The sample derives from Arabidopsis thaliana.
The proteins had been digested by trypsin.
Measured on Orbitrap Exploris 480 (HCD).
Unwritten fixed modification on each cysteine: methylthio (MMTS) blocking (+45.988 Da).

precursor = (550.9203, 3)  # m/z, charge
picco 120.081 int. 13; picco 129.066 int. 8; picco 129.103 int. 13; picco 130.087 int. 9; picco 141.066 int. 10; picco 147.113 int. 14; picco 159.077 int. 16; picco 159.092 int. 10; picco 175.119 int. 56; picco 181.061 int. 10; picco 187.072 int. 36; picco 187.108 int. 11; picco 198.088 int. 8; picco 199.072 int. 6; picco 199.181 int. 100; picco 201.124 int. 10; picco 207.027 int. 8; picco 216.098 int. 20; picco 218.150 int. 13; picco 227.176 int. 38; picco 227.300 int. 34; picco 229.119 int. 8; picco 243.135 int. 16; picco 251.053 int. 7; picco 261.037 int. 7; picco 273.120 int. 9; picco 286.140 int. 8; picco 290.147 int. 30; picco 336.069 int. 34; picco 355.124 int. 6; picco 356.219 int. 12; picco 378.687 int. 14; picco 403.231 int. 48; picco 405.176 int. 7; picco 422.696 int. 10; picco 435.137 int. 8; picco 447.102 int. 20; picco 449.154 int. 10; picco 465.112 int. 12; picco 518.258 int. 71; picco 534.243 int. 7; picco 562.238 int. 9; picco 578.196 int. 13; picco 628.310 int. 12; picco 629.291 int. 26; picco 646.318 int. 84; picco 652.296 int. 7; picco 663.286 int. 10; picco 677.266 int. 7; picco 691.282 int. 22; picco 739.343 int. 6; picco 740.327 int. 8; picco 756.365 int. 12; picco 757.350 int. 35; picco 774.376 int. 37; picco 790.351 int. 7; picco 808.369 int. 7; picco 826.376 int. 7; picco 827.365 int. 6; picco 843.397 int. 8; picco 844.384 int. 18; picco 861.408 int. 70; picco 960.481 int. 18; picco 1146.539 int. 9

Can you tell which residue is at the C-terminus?
The residue is arginine (R).

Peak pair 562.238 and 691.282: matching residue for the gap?
Measured gap 129.044 versus residue mass 129.043: a match to glutamate (E).

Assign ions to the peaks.
159.077 int. GE-CO, 175.119 y1, 187.072 int. GE, 187.108 int. VS, 198.088 int. SQ-H2O, 199.181 a2, 201.124 int. EV-CO, 207.027 int. CG, 216.098 int. SQ, 227.176 b2, 229.119 int. EV, 243.135 int. LE, 273.120 y2-NH3, 286.140 int. GEV, 290.147 y2, 336.069 int. ECG, 356.219 b3, 378.687 y6-H2O++, 403.231 y3, 422.696 y7-NH3++, 435.137 int. CGEV, 449.154 int. LECG, 465.112 int. ECGE, 518.258 y4, 534.243 a5, 562.238 b5, 628.310 y5-H2O, 629.291 y5-NH3, 646.318 y5, 663.286 a6, 691.282 b6, 756.365 y6-H2O, 757.350 y6-NH3, 774.376 y6, 790.351 b7, 843.397 y7-H2O, 844.384 y7-NH3, 861.408 y7, 960.481 y8, 1146.539 y10

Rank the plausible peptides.
LLECGEVSQQDIDR
Conf.: 0.99
Next best: none

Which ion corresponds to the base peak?
The signal at m/z 199.181 is annotated a2: the first 2 residues (LL), charge 1+, minus CO.

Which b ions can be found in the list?
b2, b3, b5, b6 and b7.